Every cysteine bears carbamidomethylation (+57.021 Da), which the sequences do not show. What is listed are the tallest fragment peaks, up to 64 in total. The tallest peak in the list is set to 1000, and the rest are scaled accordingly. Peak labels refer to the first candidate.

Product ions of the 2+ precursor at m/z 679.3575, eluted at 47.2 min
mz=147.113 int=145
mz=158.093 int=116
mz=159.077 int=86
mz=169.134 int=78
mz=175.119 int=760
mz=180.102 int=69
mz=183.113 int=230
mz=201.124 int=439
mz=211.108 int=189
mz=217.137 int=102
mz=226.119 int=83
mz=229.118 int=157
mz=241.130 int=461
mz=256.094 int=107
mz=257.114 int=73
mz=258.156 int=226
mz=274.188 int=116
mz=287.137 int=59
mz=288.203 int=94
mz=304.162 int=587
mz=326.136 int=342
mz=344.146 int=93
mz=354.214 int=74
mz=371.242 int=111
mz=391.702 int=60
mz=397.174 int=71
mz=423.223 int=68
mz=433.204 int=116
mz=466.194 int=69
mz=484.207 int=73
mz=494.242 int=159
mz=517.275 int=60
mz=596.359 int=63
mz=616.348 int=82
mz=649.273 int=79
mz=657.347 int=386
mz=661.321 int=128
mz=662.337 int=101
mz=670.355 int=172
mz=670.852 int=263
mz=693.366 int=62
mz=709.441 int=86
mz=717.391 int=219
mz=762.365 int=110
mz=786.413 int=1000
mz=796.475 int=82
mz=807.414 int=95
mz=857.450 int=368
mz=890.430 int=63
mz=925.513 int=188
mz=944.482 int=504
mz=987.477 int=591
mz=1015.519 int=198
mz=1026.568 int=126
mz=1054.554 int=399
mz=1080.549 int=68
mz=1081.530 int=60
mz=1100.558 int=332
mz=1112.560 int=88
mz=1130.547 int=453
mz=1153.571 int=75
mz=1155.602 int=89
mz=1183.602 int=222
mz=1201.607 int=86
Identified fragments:
- 175.119: y1
- 304.162: y2
- 433.204: y3
- 649.273: y5
- 762.365: y6
- 890.430: y7
- 987.477: y8
- 494.242: y8^2+
- 1100.558: y9
- 258.156: b2
- 371.242: b3
- 596.359: b5
- 709.441: b6
- 796.475: b7
- 925.513: b8
- 1054.554: b9
- 1183.602: b10
- 158.093: y1-NH3
- 287.137: y2-NH3
- 241.130: b2-NH3
- 354.214: b3-NH3
- 1155.602: a10
- 670.355: p-H2O^2+
- 670.852: p-NH3^2+
- 183.113: internal LS-H2O
- 201.124: internal LS
- 226.119: internal PQ
Likeliest peptide: TRLPQLSEEER 99%
Elemental formula: C56H96N18O21; Monoisotopic mass: 1356.6997 Da; Mass error: +0.5 ppm; Intensity explained: 50%; Protein match: Cytosolic beta-glucosidase (A0A8R2GBU8); Observed mass: 1356.700 Da

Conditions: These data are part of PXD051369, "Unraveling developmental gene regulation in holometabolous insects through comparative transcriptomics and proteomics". Taxonomy: Bombyx mori. Peptides were produced with trypsin as the protease. Fragmentation was carried out by HCD, with Orbitrap Exploris 480 as the instrument.